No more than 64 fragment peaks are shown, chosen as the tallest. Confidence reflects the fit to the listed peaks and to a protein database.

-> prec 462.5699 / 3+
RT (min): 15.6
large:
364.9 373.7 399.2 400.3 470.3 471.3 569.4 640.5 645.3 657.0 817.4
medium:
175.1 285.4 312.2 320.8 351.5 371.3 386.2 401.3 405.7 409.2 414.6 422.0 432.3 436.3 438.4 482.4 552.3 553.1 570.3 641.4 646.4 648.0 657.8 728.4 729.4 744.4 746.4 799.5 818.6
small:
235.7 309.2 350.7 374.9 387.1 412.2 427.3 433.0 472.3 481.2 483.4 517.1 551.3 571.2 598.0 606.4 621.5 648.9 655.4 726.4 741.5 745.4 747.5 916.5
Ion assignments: 175.1 y1 | 400.3 y3 | 471.3 y4 | 645.3 y6 | 817.4 y7 | 409.2 y7²⁺ | 569.4 b4 | 285.4 b4²⁺ | 741.5 b5 | 371.3 b5²⁺ | 414.6 b6²⁺ | 552.3 b4-NH3 | 405.7 b6-H2O²⁺ | 401.3 y3 iso1 | 472.3 y4 iso1 | 570.3 b4 iso1 | 646.4 y6 iso1 | 818.6 y7 iso1
Top hit: RQRQD(+57.02)SSAQPR - 90%
PTMs: carbamidomethylation on D5
Calculated monoisotopic mass: 1384.6920 Da
Error: -3.0 ppm
Measured neutral mass: 1384.688 Da
Order not shown by the fragments: R1-Q4, Q9-P10

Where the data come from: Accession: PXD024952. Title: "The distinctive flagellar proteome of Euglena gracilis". Sample from Euglena gracilis. Digestion of the proteins employed trypsin. Acquisition details: instrument LTQ Orbitrap Velos, fragmentation CID. Expect fragment mass errors of up to 0.5 m/z.